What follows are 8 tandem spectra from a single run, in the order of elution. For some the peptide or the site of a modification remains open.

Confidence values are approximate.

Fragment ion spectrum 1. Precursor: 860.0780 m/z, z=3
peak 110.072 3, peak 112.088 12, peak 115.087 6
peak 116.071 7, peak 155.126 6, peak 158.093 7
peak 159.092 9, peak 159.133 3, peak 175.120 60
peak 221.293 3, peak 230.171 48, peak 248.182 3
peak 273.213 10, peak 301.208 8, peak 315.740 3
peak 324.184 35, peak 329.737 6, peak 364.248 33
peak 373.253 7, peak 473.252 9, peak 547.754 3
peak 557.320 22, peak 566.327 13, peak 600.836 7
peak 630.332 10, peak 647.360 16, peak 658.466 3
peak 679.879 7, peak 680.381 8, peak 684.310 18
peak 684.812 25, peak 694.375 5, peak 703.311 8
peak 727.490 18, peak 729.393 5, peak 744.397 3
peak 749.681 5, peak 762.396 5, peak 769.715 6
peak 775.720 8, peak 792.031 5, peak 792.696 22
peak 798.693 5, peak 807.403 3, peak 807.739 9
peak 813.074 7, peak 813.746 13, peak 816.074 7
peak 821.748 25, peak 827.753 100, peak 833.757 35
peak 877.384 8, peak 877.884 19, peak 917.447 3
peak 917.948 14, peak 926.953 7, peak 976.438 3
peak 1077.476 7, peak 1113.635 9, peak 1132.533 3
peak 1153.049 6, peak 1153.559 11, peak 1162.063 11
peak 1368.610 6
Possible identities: {"(tmt)-AK(tmt)S(ph)PSSDSWTC(cam)ADASTGRR": "95%"}
Mods: a TMT 6/10/11-plex tag on the N-terminus, a TMT 6/10/11-plex tag on K2, phosphorylation on S3 and carbamidomethylation on C11; Matched intensity: 49%; Bonds covered: 7 of 18; Order taken from the database: P4-D7, S8-W9, T10-D13, A14-R18
Assignments: Imm-R-17 = 112.088 | y1-17 = 158.093 | Imm-W = 159.092 | y1 = 175.120 | intact tag = 230.171 | a1 = 273.213 | b1 = 301.208 | y6^2 = 324.184 | b2^2 = 329.737 | b3-98^2 = 364.248 | y10^2 = 547.754 | b7-98^2 = 557.320 | b8-98^2 = 600.836 | y6-17 = 630.332 | y6 = 647.360 | b2 = 658.466 | y12^2 = 684.310 | y12^2 iso1 = 684.812 | b3-98 = 727.490 | b10-98^2 = 744.397 | y16^2 = 877.384 | b13-98^2 = 917.447 | y9-17 = 976.438 | y10-17 = 1077.476 | b7-98 = 1113.635 | b18-98^2 = 1153.559

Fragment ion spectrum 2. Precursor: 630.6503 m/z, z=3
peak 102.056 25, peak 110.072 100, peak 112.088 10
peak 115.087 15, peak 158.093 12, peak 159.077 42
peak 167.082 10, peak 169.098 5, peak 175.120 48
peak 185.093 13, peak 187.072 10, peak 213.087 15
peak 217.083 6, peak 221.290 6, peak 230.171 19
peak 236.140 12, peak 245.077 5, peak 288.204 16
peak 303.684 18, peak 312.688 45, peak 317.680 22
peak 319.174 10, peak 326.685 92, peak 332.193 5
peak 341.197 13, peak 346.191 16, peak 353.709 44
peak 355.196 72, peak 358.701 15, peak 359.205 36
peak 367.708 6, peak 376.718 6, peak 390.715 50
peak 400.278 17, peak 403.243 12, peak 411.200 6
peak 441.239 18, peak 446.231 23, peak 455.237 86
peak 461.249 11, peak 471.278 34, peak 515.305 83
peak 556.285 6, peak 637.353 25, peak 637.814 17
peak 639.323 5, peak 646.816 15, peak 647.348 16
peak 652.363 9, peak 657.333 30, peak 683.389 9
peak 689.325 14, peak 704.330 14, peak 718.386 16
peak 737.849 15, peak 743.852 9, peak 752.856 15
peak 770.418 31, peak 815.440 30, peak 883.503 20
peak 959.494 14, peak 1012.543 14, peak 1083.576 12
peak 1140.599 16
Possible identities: {"(tmt)-GPSPS(ph)PVGSPASVAQSR": "90%"}
Mods: a TMT 6/10/11-plex tag on the N-terminus and phosphorylation on S5; Matched intensity: 16%; Bonds covered: 7 of 16; Order taken from the database: G1-S3, P4-V7, G8-S9, S12-V13, A14-S16
Assignments: Imm-R-17 = 112.088 | y1-17 = 158.093 | y1 = 175.120 | intact tag = 230.171 | y4 = 461.249 | b3 = 471.278 | b5-98 = 637.353 | y6 = 647.348 | y7 = 718.386 | y8 = 815.440 | y10 = 959.494

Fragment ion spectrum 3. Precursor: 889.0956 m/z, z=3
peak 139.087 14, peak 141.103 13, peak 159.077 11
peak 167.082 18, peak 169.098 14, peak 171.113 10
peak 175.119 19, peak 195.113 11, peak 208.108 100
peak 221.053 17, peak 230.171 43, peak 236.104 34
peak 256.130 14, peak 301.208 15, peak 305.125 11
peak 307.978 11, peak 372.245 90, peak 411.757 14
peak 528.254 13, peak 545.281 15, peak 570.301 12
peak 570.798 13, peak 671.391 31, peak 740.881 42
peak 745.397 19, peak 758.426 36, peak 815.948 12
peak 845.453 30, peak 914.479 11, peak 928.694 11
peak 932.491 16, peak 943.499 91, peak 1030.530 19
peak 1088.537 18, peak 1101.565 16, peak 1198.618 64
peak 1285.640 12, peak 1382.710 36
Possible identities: {"(tmt)-AAPTTSSSSS(ph)PPSPASPTSLNQGAR": "85%", "(tmt)-AAPTTSSSS(ph)SPPSPASPTSLNQGAR": "10%"}
Mods: a TMT 6/10/11-plex tag on the N-terminus and phosphorylation on S10; Matched intensity: 67%; Bonds covered: 15 of 24; Order taken from the database: P3-T5, S9-P11, P17-T18, S19-L20, N21-A24
Assignments (top candidate): internal AP-28 = 141.103 | internal AS = 159.077 | internal AP = 169.098 | y1 = 175.119 | internal PP = 195.113 | intact tag = 230.171 | internal SPA = 256.130 | b1 = 301.208 | b2 = 372.245 | y5-17 = 528.254 | y5 = 545.281 | b5 = 671.391 | y7 = 745.397 | b6 = 758.426 | b7 = 845.453 | b8-18 = 914.479 | b8 = 932.491 | y9 = 943.499 | y10 = 1030.530 | b10-98 = 1088.537 | y11 = 1101.565 | y12 = 1198.618 | y13 = 1285.640 | y14 = 1382.710

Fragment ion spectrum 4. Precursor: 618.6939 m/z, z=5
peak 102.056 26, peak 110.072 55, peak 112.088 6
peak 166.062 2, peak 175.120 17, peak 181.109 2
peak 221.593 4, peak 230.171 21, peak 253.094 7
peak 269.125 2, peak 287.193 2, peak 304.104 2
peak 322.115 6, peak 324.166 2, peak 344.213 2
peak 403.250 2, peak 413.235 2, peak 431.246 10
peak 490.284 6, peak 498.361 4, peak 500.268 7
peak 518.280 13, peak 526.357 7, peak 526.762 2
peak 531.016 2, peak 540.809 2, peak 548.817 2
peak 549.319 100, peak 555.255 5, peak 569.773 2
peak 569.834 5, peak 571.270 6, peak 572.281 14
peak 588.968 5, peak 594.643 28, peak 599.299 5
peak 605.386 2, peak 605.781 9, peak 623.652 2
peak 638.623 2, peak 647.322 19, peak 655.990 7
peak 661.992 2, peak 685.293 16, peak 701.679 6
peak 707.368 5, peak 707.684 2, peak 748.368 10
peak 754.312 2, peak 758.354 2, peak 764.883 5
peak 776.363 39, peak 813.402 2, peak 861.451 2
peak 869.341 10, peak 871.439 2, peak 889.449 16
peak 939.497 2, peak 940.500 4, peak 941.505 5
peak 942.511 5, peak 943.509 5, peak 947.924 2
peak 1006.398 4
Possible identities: {"(tmt)-GGSSEELHDS(ph)PRDNSDPAK(tmt)PGNER": "98%"}
Mods: a TMT 6/10/11-plex tag on the N-terminus, phosphorylation on S10 and a TMT 6/10/11-plex tag on K19; Matched intensity: 82%; Bonds covered: 14 of 23; Order taken from the database: H8-D9, P11-R12, N14-D16, P17-K19, P20-E23
Assignments: Imm-E = 102.056 | Imm-H = 110.072 | Imm-R-17 = 112.088 | y1 = 175.120 | intact tag = 230.171 | internal HD = 253.094 | internal PGN = 269.125 | b1 = 287.193 | b2 = 344.213 | a3 = 403.250 | b3-18 = 413.235 | b3 = 431.246 | a4 = 490.284 | b4-18 = 500.268 | b4 = 518.280 | internal PAK(tmt) = 526.357 | y8-17^2 = 540.809 | y8^2 = 549.319 | y5-17 = 555.255 | b9^2 = 571.270 | y5 = 572.281 | y14^3 = 594.643 | b10-98^2 = 605.781 | b5 = 647.322 | internal PRDNSD = 685.293 | y11^2 = 707.368 | a6 = 748.368 | b6-18 = 758.354 | y12^2 = 764.883 | b6 = 776.363 | a7 = 861.451 | b7-18 = 871.439 | b7 = 889.449 | b16-98^2 = 947.924

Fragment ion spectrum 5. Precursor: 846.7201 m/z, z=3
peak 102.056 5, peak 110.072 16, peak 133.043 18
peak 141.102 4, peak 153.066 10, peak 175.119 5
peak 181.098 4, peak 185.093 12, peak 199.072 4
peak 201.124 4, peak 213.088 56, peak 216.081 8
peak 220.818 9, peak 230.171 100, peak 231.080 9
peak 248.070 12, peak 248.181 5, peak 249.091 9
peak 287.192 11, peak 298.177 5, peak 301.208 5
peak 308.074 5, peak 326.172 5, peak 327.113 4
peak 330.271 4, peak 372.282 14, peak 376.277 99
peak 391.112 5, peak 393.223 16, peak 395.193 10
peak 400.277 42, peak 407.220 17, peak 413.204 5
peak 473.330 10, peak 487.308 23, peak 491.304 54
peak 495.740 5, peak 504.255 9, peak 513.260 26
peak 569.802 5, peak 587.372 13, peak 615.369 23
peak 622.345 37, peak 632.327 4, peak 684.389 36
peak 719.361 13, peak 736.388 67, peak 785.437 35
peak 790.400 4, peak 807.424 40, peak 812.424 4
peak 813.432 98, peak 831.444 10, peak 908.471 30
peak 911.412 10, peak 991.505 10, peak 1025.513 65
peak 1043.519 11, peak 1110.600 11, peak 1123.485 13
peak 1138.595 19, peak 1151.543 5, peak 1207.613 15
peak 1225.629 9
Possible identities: {"(tmt)-GISQS(ph)EPDLSC(cam)M(ox)TANMDK(tmt)": "99%"}
Mods: a TMT 6/10/11-plex tag on the N-terminus, phosphorylation on S5, carbamidomethylation on C11, oxidation on M12 and a TMT 6/10/11-plex tag on K18; Matched intensity: 78%; Bonds covered: 12 of 17; Order taken from the database: S5-E6, P7-D8, L9-M12
Assignments: Imm-E = 102.056 | Imm-C(cam) = 133.043 | internal PD-28 = 185.093 | internal IS = 201.124 | internal PD = 213.088 | intact tag = 230.171 | internal M(ox)T-18 = 231.080 | internal SC(cam) = 248.070 | internal M(ox)T = 249.091 | b1 = 287.192 | internal C(cam)M(ox) = 308.074 | internal PDL = 326.172 | a2 = 372.282 | y1 = 376.277 | b2 = 400.277 | internal PDLS = 413.204 | b3 = 487.308 | y2 = 491.304 | a4 = 587.372 | b4 = 615.369 | y3 = 622.345 | b5-98 = 684.389 | y4-17 = 719.361 | y4 = 736.388 | y5-17 = 790.400 | y5 = 807.424 | b6-98 = 813.432 | y6 = 908.471 | b6 = 911.412 | y7-64 = 991.505 | b8-98 = 1025.513 | b8 = 1123.485 | b9-98 = 1138.595 | y8-64 = 1151.543 | b10-98 = 1225.629

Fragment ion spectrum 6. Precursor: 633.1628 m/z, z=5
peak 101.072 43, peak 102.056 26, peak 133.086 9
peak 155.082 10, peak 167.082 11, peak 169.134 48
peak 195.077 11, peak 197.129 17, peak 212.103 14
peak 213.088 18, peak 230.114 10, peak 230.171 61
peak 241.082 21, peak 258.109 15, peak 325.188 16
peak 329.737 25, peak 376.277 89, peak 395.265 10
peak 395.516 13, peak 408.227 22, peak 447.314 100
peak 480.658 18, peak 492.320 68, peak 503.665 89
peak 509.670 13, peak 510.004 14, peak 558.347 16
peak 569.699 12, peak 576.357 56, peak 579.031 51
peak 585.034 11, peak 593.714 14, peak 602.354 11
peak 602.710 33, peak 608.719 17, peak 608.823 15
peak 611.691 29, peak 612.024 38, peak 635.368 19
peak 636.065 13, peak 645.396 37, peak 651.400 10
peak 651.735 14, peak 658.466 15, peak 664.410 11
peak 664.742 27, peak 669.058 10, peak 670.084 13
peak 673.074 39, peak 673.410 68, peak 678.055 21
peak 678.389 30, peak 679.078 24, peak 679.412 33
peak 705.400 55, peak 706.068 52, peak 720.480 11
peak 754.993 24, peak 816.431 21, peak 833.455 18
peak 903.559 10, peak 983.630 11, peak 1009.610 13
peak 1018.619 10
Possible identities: {"(tmt)-AK(tmt)PLDVK(tmt)S(ph)PEAQTPVQEEAK(tmt)": "98%"}
Mods: a TMT 6/10/11-plex tag on the N-terminus, a TMT 6/10/11-plex tag on K2, a TMT 6/10/11-plex tag on K7, phosphorylation on S8 and a TMT 6/10/11-plex tag on K20; Matched intensity: 50%; Bonds covered: 11 of 19; Order taken from the database: A1-K2, P3-D5, V6-K7, S8-E10, T13-V15
Assignments: Imm-Q = 101.072 | Imm-E = 102.056 | intact tag = 230.171 | internal PVQ = 325.188 | b2^2 = 329.737 | y1 = 376.277 | y5-18^2 = 408.227 | y2 = 447.314 | b7^3 = 480.658 | b5^2 = 492.320 | y3-18 = 558.347 | y3 = 576.357 | b10^3 = 611.691 | b10^3 iso1 = 612.024 | b11^3 = 635.368 | b2 = 658.466 | b12^3 = 678.055 | b12^3 iso1 = 678.389 | y4 = 705.400 | b7^2 = 720.480 | b8-98^2 = 754.993 | y5-17 = 816.431 | y5 = 833.455 | b11-98^2 = 903.559 | b5 = 983.630

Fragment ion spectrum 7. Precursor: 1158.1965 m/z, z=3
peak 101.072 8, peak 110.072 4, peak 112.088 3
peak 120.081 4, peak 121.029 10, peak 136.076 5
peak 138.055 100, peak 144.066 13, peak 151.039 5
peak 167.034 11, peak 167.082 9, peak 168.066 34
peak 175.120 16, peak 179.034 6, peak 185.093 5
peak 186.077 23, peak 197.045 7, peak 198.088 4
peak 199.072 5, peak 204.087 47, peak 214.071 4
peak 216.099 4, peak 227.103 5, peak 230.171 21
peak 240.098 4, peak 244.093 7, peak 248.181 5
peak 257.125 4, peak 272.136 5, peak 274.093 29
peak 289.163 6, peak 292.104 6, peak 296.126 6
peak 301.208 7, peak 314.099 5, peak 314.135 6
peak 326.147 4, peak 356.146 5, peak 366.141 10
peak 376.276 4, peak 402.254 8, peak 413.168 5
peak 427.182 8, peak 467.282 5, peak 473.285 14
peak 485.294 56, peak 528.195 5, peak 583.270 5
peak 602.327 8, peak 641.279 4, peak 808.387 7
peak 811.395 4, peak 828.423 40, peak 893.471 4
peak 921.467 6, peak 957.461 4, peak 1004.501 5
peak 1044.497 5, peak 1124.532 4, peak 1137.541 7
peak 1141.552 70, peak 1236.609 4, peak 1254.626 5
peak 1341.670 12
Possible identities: {"(tmt)-ATT(ph)PQLTDVS(ph)EDLDQQSLPSEPEEALNR": "70%", "(tmt)-AT(ph)TPQLTDVS(ph)EDLDQQSLPSEPEEALNR": "25%"}
Assignments (top candidate): Imm-Q = 101.072 | Imm-R-17 = 112.088 | y1 = 175.120 | intact tag = 230.171 | y2-17 = 272.136 | y2 = 289.163 | internal PSE-18 = 296.126 | b1 = 301.208 | internal PSE = 314.135 | internal EPE = 356.146 | b2 = 402.254 | internal PEEA = 427.182 | y4 = 473.285 | b3-98 = 485.294 | b3 = 583.270 | y5 = 602.327 | b5 = 808.387 | y7-17 = 811.395 | y7 = 828.423 | a6 = 893.471 | b6 = 921.467 | y8 = 957.461 | b7-18 = 1004.501 | y9 = 1044.497 | y10-17 = 1124.532 | b8 = 1137.541 | y10 = 1141.552 | b9 = 1236.609 | y11 = 1254.626 | y12 = 1341.670

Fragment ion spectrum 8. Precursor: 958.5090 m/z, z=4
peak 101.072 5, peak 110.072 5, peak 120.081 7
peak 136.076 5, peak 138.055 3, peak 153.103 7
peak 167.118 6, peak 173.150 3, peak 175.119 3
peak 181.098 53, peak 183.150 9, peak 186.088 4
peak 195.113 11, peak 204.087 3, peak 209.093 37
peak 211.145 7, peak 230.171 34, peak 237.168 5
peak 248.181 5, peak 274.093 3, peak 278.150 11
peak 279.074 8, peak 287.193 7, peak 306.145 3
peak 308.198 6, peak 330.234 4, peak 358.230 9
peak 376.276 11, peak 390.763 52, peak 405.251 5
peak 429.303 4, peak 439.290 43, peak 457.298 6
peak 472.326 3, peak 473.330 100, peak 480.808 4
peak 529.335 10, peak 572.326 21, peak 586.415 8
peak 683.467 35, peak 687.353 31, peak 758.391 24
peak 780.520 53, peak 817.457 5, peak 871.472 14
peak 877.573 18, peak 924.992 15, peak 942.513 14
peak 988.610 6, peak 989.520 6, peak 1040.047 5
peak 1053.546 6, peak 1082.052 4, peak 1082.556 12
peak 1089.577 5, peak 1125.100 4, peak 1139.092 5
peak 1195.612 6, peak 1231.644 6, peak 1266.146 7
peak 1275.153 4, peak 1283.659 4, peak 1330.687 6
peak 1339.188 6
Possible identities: {"(tmt)-GAVDDAIAFGEK(tmt)TDQEGLNASQPT(ph)PPPLPK(tmt)": "98%"}
Mods: a TMT 6/10/11-plex tag on the N-terminus, a TMT 6/10/11-plex tag on K12, phosphorylation on T24 and a TMT 6/10/11-plex tag on K30; Matched intensity: 74%; Bonds covered: 19 of 29; Order taken from the database: G10-D14, Q15-E16, L18-N19, A20-T24
Assignments: Imm-Q = 101.072 | Imm-F = 120.081 | internal PP-28 = 167.118 | internal PL-28 = 183.150 | internal NA = 186.088 | internal PP = 195.113 | internal PL = 211.145 | intact tag = 230.171 | y2^2 = 237.168 | internal PT(ph) = 279.074 | b1 = 287.193 | internal PPL = 308.198 | a2 = 330.234 | b2 = 358.230 | y1 = 376.276 | y5^2 = 390.763 | internal PPPL = 405.251 | a3 = 429.303 | y6^2 = 439.290 | b3 = 457.298 | y2 = 473.330 | y7-98^2 = 480.808 | y8-98^2 = 529.335 | b4 = 572.326 | y3 = 586.415 | y4 = 683.467 | b5 = 687.353 | b6 = 758.391 | y5 = 780.520 | b7 = 871.472 | y6 = 877.573 | b14^2 = 924.992 | b8 = 942.513 | b16^2 = 1053.546 | b17^2 = 1082.052 | b9 = 1089.577 | b19^2 = 1195.612 | b21-17^2 = 1266.146

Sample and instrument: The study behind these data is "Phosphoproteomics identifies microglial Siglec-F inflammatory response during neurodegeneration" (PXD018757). The sample analysed here came from Mus musculus. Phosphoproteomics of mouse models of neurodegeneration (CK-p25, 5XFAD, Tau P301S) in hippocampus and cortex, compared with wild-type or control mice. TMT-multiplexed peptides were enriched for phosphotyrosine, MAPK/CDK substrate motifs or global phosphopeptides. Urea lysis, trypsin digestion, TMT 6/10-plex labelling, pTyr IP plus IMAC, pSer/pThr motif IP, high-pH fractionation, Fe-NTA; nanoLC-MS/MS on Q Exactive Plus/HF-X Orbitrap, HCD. Recorded for this sample: method: TMT labelled, phosphopeptide enrichment, LC-MS/MS. The protease here was trypsin. For these spectra the fragmentation method was HCD.